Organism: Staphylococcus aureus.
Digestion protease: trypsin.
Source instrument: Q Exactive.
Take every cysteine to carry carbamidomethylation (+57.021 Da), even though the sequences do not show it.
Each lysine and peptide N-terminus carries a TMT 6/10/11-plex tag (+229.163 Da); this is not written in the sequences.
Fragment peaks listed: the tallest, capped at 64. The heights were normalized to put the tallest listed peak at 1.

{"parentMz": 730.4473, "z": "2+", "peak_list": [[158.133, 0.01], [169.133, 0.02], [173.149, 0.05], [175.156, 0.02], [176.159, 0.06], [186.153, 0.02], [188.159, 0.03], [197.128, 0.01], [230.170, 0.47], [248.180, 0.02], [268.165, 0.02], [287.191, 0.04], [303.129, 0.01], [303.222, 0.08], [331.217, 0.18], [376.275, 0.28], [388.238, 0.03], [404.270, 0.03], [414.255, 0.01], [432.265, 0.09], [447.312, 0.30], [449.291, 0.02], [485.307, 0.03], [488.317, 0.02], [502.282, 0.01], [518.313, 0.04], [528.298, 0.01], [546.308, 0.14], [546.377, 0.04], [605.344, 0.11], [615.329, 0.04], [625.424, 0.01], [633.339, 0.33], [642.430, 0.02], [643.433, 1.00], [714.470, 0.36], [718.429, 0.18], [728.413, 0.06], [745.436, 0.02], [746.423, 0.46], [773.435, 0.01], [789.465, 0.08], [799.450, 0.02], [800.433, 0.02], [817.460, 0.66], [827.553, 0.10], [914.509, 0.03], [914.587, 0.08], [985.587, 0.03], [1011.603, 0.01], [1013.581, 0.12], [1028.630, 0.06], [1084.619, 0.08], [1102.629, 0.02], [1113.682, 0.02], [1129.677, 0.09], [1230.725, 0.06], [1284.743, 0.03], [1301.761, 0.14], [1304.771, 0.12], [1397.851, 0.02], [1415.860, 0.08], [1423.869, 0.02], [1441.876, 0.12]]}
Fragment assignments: [(376.275, "y1 +K"), (447.312, "y2 +A"), (546.377, "y3 +V"), (643.433, "y4 +P"), (714.470, "y5 +A"), (827.553, "y6 +L"), (914.587, "y7 +S"), (1028.630, "y8 +N"), (1129.677, "y9 +T"), (331.217, "b1 +T"), (432.265, "b2 +T"), (546.308, "b3 +N"), (633.339, "b4 +S"), (746.423, "b5 +L"), (817.460, "b6 +A"), (914.509, "b7 +P"), (1013.581, "b8 +V"), (1084.619, "b9 +A"), (625.424, "y4-H2O"), (1011.603, "y8-NH3"), (414.255, "b2-H2O"), (528.298, "b3-H2O"), (615.329, "b4-H2O"), (728.413, "b5-H2O"), (799.450, "b6-H2O"), (800.433, "b6-NH3"), (303.222, "a1"), (404.270, "a2"), (518.313, "a3"), (605.344, "a4"), (718.429, "a5"), (789.465, "a6"), (985.587, "a8"), (169.133, "int(PV-CO)"), (197.128, "int(PV)"), (268.165, "int(APV)"), (303.129, "int(TNS)"), (230.170, "cleaved tag")]
Candidate sequences:
- TTNSLAPVAK, very high
Modifications: only the fixed ones | Chemical formula: C59[13C]8H116N14[15N]2O19 | Theoretical neutral mass: 1458.8812 Da | Precursor mass error: -0.8 ppm | Matched intensity: 85% | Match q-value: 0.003 | Precursor neutral mass: 1458.880 Da